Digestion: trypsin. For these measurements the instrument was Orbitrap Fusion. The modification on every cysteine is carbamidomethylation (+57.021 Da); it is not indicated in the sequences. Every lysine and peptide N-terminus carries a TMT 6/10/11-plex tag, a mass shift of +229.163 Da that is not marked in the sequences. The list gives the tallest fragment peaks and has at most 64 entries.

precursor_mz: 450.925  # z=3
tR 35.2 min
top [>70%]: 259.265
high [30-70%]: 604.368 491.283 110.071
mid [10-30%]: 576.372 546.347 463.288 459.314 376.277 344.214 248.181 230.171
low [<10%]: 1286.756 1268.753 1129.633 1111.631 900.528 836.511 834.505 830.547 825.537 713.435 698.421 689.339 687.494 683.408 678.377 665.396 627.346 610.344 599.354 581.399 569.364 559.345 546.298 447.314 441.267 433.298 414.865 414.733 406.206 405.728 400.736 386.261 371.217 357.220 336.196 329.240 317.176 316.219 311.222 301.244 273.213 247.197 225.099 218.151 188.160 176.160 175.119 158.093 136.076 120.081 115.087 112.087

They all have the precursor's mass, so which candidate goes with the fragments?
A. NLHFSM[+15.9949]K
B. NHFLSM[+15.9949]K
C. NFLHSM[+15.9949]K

Chosen: C (NFLHSM[+15.9949]K). b and y ions with a match: 5 for A, 5 for B and 7 for C.

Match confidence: 0.99
Peaks accounted for:
110.071: imm H
120.081: imm F
230.171: intact tag
316.219: a1
344.214: b1
371.217: b4++
376.277: y1
405.728: b5-H2O++
414.733: b5++
459.314: y2-CH4SO
463.288: a2
491.283: b2
546.347: y3-CH4SO
576.372: a3
604.368: b3
610.344: y3
683.408: y4-CH4SO